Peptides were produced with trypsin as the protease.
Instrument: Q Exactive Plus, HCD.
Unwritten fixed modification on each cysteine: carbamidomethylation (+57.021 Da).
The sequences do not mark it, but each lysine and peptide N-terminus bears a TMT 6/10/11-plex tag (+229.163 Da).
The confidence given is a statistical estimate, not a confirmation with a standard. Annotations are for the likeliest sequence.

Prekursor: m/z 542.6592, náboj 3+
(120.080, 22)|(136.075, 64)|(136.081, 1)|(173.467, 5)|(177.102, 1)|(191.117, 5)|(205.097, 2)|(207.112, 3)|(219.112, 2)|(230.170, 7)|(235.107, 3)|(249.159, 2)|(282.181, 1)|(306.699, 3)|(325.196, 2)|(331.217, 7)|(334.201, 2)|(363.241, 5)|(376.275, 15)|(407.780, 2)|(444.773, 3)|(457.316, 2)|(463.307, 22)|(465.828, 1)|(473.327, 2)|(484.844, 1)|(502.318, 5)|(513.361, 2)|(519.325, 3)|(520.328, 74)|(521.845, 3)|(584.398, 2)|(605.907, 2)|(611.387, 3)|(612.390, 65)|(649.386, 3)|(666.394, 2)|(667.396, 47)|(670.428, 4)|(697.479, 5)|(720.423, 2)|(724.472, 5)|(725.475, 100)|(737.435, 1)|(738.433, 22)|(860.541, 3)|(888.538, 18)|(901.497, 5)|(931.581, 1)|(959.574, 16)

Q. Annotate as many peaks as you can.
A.
  120.080 imm F
  136.075 imm Y
  177.102 FG-CO internal
  191.117 AF-CO internal
  205.097 FG internal
  207.112 YA-CO internal
  219.112 AF internal
  230.170 cleaved tag
  235.107 YA internal
  282.181 PLA internal
  325.196 y4-H2O^2
  331.217 b1
  334.201 y4^2
  376.275 y1
  463.307 y2
  502.318 y3-H2O
  513.361 a3
  520.328 y3
  584.398 a4
  612.390 b4
  649.386 y4-H2O
  667.396 y4
  697.479 a5
  720.423 y5-H2O
  725.475 b5
  738.433 y5
  860.541 a6
  888.538 b6
  901.497 y6
  931.581 a7
  959.574 b7

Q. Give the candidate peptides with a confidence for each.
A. TPLALYAFGSK 0.99

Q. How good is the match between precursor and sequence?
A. Calculated m/z: 542.6604; error: -2.2 ppm.